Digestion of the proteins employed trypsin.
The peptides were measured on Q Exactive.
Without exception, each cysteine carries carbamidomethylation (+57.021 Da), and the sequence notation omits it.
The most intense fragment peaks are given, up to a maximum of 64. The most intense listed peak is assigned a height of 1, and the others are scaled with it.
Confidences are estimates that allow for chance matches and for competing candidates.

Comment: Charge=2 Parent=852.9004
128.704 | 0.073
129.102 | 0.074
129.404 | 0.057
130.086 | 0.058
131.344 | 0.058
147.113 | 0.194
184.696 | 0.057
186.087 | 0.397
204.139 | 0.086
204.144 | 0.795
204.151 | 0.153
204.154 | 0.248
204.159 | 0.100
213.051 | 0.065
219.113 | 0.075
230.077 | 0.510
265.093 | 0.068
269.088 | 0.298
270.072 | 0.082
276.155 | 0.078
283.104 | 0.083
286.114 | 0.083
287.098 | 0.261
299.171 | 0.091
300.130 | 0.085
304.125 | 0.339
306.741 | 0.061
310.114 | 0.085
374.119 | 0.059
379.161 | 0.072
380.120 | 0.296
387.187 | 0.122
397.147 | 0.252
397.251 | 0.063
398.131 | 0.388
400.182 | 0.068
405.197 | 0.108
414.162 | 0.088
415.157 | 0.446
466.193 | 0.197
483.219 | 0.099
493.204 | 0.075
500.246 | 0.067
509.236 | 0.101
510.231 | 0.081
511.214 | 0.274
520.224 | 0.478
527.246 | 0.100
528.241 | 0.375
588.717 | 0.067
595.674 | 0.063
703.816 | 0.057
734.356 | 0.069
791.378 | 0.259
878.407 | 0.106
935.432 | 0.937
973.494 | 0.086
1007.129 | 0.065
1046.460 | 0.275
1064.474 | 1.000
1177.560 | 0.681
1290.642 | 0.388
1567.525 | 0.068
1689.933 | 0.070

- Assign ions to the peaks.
  y1 147.113
y2 276.155
y3 405.197
y4 520.224
y6 734.356
y7 791.378
y8 878.407
y9 935.432
y10 1064.474
y11 1177.560
y12 1290.642
b2 230.077
b3 287.098
b4 415.157
b5 528.241
y1-H2O 129.102
y1-NH3 130.086
y3-H2O 387.187
y10-H2O 1046.460
b2-NH3 213.051
b3-H2O 269.088
b3-NH3 270.072
b4-H2O 397.147
b4-NH3 398.131
b5-H2O 510.231
b5-NH3 511.214
a5 500.246
int. GQ 186.087
int. GQL 299.171
int. NGQ 300.130
int. DEE 374.119

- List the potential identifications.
  DNGQLIEGSGTIDEEK
Estimated confidence: very strong, 99%

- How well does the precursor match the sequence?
  Against the calculated m/z of 852.8998, the error is +0.7 ppm.

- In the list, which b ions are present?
  b2, b3, b4 and b5.

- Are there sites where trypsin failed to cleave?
  No missed cleavages.